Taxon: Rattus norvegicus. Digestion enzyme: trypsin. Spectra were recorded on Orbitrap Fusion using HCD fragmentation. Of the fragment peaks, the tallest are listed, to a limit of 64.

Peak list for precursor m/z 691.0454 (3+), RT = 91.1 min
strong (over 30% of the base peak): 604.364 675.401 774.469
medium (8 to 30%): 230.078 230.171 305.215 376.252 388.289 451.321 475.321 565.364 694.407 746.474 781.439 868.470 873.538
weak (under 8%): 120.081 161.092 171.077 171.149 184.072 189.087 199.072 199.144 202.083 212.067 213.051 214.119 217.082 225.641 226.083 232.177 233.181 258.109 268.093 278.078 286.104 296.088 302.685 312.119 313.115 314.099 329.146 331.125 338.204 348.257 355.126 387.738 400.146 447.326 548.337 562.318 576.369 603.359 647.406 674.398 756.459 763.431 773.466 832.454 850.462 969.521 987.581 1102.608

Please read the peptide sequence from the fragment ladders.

Precursor: m/z 691.0454; charge: 3+; neutral mass: 2070.114 Da.

In the y series, reading runs from the C-terminus and begins at water plus a proton (19.018):
y1 451.321: +432.303 = K(+304.21)
y2 565.364: +114.043 = N
y3 694.407: +129.043 = E
y4 781.439: +87.032 = S
y5 868.470: +87.031 = S
y6 969.521: +101.051 = T
Subtracting the last y ion from MH+: 1101.60 = an unread stretch

b ladder, starting at 1.007 for a proton, read from the N-terminus:
b1 376.252: +375.245 = A with the terminal +304.21
b2 475.321: +99.069 = V
b3 604.364: +129.043 = E
b4 675.401: +71.037 = A
b5 774.469: +99.068 = V
b6 873.538: +99.069 = V
b7 987.581: +114.043 = N
b8 1102.608: +115.027 = D

The matching peptide is [+304.2071]-AVEAVVNDTSSENK[+304.2071]; 2070.109 Da is its calculated mass.

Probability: 99%
Fragment annotation: 161.09 (int(TS-CO)), 171.08 (int(TS-H2O)), 171.15 (int(VV-CO)), 189.09 (int(TS)), 199.07 (int(DT-H2O)), 199.14 (int(VV)), 202.08 (int(ND-CO)), 214.12 (int(VN)), 217.08 (int(DT)), 230.08 (int(ND)), 305.22 (cleaved tag), 313.12 (int(NDT-H2O)), 329.15 (int(VND)), 331.13 (int(NDT)), 348.26 (a1), 376.25 (b1), 447.33 (a2), 451.32 (y1), 475.32 (b2), 548.34 (y2-NH3), 565.36 (y2), 576.37 (a3), 604.36 (b3), 647.41 (a4), 675.40 (b4), 694.41 (y3), 746.47 (a5), 756.46 (b5-H2O), 763.43 (y4-H2O), 774.47 (b5), 781.44 (y4), 850.46 (y5-H2O), 868.47 (y5), 873.54 (b6), 969.52 (y6), 987.58 (b7), 1102.61 (b8)